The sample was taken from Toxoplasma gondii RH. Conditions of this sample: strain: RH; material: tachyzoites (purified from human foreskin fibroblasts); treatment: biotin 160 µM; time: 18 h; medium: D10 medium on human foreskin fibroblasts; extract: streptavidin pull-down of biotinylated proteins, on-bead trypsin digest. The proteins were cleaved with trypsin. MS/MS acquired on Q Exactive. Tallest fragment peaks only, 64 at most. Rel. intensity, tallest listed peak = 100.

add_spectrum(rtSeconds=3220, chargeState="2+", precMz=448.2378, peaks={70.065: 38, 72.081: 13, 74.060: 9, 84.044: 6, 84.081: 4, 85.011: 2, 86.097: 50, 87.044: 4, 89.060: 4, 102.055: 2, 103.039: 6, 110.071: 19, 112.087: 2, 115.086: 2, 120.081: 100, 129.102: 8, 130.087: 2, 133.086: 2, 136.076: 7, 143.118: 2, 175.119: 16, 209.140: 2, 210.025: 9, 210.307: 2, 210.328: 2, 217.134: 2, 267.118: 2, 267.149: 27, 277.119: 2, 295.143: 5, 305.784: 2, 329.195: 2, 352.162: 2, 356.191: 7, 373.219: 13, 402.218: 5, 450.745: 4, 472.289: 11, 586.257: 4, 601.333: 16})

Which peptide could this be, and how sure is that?
FFEVPTR (high)

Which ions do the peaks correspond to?
- 70.065: immonium P
- 72.081: immonium V
- 74.060: immonium T
- 84.044: immonium E-18
- 102.055: immonium E
- 112.087: immonium R-17
- 120.081: immonium F
- 175.119: y1
- 267.149: a2
- 277.119: FE internal
- 295.143: b2
- 356.191: y3-17
- 373.219: y3
- 472.289: y4
- 601.333: y5

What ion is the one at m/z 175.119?
The peak at m/z 175.119 is y1: the last residue (R), charge 1+.

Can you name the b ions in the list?
b2.

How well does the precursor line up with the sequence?
The calculated m/z is 448.2373, so the error is +1.2 ppm.

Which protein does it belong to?
Coatomer alpha subunit, putative (BN1205_090650, B9QK32), residues 515 to 521.